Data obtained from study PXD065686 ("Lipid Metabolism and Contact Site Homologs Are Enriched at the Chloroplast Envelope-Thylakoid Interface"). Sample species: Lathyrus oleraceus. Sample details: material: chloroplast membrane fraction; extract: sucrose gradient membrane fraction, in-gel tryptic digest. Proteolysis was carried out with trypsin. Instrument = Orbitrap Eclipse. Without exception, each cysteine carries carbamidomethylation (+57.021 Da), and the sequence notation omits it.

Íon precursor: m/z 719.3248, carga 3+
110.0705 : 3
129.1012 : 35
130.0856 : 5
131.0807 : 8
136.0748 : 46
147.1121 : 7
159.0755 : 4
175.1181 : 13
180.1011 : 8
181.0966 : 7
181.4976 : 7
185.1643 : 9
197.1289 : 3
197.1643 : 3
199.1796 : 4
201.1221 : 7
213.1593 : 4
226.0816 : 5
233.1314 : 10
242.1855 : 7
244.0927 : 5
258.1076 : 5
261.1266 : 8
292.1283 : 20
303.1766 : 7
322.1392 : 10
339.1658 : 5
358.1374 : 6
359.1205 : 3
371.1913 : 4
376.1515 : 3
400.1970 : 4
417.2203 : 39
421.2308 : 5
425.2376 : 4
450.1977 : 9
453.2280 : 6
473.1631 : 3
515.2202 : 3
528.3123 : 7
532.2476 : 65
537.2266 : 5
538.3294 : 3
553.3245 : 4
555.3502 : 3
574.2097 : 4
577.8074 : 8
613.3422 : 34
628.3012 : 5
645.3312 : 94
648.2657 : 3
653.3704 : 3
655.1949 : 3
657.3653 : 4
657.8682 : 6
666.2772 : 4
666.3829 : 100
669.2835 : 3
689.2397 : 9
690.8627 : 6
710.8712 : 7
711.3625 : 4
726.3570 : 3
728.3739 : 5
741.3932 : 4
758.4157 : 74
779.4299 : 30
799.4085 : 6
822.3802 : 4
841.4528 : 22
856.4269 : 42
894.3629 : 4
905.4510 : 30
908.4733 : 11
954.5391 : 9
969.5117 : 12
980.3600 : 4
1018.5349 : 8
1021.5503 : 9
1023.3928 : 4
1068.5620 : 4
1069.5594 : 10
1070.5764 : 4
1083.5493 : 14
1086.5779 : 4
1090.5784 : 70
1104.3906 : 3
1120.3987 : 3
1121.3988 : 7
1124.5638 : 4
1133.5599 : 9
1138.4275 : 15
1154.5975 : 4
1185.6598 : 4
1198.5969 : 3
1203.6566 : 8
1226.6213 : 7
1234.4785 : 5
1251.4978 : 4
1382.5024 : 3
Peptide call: SAYQSENNEDLM(ox)IIDNGAR, probability 0.99
Elemental formula: C87H138N26O36S
Theoretical neutral mass: 2154.9488 Da
Precursor mass error: +1.8 ppm
Share of listed intensity explained: 50%
Cleavages seen: 15 of 18
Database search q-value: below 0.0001
Neutral mass: 2154.953 Da
Residues the ladder does not order: S1-A2, G17-A18
Marked peaks:
- 131.08: a2
- 136.07: immonium Y
- 159.08: b2
- 175.12: y1
- 226.08: int(EN-H2O)
- 233.13: int(LM(ox)-CO)
- 244.09: int(EN)
- 261.13: int(LM(ox))
- 292.13: int(YQ)
- 303.18: y3
- 322.14: b3
- 358.14: int(ENN)
- 359.12: int(NED)
- 376.15: int(DLM(ox))
- 400.20: y4-NH3
- 417.22: y4
- 421.23: y8-CH4SO++
- 450.20: b4
- 453.23: y8++
- 473.16: int(NNED)
- 515.22: y5-NH3
- 532.25: y5
- 537.23: b5
- 628.30: y6-NH3
- 645.33: y6
- 648.27: b6-H2O
- 666.28: b6
- 741.39: y7-NH3
- 758.42: y7
- 841.45: y8-CH4SO
- 894.36: b8
- 905.45: y8
- 954.54: y9-CH4SO
- 1018.53: y9
- 1023.39: b9
- 1069.56: y10-CH4SO
- 1121.40: b10-NH3
- 1133.56: y10
- 1138.43: b10
- 1198.60: y11-CH4SO
- 1234.48: b11-NH3
- 1251.50: b11